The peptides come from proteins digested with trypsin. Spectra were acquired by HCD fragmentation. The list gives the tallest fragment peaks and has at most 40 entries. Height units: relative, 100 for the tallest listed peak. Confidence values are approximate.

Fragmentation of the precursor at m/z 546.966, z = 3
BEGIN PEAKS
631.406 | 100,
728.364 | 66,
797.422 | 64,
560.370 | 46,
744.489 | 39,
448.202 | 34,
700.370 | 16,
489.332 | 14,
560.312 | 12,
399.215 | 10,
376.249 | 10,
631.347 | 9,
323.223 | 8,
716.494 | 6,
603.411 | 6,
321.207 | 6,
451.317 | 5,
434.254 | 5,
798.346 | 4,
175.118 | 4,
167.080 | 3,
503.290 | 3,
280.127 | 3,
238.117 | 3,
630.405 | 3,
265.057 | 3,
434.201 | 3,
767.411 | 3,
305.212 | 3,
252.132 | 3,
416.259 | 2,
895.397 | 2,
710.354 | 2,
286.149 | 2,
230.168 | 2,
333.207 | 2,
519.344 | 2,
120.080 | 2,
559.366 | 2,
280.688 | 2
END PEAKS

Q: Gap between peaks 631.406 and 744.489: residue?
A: Measured gap 113.083 versus residue mass 113.084: a match to leucine or isoleucine (L/I).

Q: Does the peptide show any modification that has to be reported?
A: Yes. Modification list: a TMTpro tag on the N-terminus and phosphorylation on S7.

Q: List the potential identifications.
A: [TMTpro]-ALAALPS[Phospho]AGSLQR (prob. 0.99)

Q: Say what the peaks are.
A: y1 175.118 | internal-PS[Phospho] 265.057 | y2-NH3 286.149 | intact tag 305.212 | b1 376.249 | y8-H3PO4 2+ 399.215 | y3 416.259 | y8 2+ 448.202 | b2 489.332 | y4 503.290 | y5 560.312 | b3 560.370 | a4 603.411 | y6 631.347 | b4 631.406 | y7-H3PO4 700.370 | a5 716.494 | b5 744.489 | y8-H3PO4 797.422 | y7 798.346 | y8 895.397

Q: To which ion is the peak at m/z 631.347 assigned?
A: The ion at m/z 631.347 is y6, corresponding to the last 6 residues (AGSLQR), charge 1+.

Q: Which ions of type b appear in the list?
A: b1, b2, b3, b4 and b5.

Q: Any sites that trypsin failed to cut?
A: No missed cleavages.

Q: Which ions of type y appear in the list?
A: y1, y3, y4, y5, y6, y7 and y8.